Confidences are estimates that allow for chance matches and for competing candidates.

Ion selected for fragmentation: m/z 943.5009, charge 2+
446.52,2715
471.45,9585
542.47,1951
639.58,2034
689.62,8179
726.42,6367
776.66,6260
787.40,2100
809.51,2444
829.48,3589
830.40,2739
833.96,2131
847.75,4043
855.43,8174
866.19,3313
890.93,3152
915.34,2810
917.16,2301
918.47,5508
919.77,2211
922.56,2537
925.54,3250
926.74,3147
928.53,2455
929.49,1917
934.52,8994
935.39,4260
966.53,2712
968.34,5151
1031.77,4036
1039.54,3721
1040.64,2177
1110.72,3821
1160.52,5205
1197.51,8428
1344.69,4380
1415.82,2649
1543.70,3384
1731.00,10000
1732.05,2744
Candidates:
  [+229.1629]-LQAFSAAIESC[+45.9877]NK[+229.1629]	99%
Mods: a TMT 6/10/11-plex tag on the N-terminus, methylthio (MMTS) blocking on C11 and a TMT 6/10/11-plex tag on K13; Formula: C76[13C]8H138N18[15N]2O24S2; Precursor error: +1.5 ppm; Share of listed intensity explained: 65%; Cleavages seen: 10 of 12; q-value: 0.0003; From protein: Peptidyl-prolyl cis-trans isomerase FKBP4 (FKBP4, Q02790); Residues: 332-344; Protein's organism: Homo sapiens; Observed mass: 1884.987 Da; Order taken from the database: C11-K13
Peak identities: b(2) at 471.45, p-H2O++ at 934.52, y(9) at 1197.51, b(4) at 689.62, y(5) at 855.43, y(4) at 726.42, b(5) at 776.66, b(7) at 918.47, b(9) at 1160.52, y(6) at 968.34, y(10) at 1344.69, b(6) at 847.75, b(8) at 1031.77, y(8) at 1110.72, y(7) at 1039.54, b(6)-H2O at 829.48, y(12) at 1543.70, y(11) at 1415.82, y(7) isotope at 1040.64, y(3) at 639.58, b(3) at 542.47

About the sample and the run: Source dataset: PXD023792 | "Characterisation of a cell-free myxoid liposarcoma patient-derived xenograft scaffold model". The sample originates from Homo sapiens. Sample details: material: decellularised tumour scaffold; clinical group: myxoid liposarcoma. Enzymatic digestion was performed using trypsin. For these measurements the instrument was Orbitrap Fusion and fragmentation was done by CID. Low-resolution MS/MS; allow 0.5 m/z on fragment masses.